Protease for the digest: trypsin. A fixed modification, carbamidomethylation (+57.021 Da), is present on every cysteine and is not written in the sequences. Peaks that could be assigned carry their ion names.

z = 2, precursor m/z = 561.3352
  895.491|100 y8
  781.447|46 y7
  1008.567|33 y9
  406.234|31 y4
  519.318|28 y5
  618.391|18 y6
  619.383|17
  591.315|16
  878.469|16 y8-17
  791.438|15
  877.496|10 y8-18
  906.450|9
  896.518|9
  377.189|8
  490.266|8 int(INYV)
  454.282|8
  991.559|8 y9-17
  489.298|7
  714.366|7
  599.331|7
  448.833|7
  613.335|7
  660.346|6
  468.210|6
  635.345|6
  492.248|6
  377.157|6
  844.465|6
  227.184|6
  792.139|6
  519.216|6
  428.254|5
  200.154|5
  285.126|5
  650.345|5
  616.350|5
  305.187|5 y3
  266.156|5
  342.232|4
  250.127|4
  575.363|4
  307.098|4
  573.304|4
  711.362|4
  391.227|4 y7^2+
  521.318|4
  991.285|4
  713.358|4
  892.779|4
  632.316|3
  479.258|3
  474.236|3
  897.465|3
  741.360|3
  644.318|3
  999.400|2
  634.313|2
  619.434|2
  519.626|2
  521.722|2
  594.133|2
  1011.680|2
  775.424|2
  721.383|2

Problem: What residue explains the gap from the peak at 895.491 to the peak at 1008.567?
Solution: Gap: 113.076 | Match: leucine or isoleucine (L/I) | Residue mass: 113.084

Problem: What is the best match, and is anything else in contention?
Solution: LINYVLTSAK (near certain, 99%)

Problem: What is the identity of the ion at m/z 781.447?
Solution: m/z 781.447, ion y7, the last 7 residues (YVLTSAK), charge 1+.

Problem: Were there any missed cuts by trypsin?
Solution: No, none.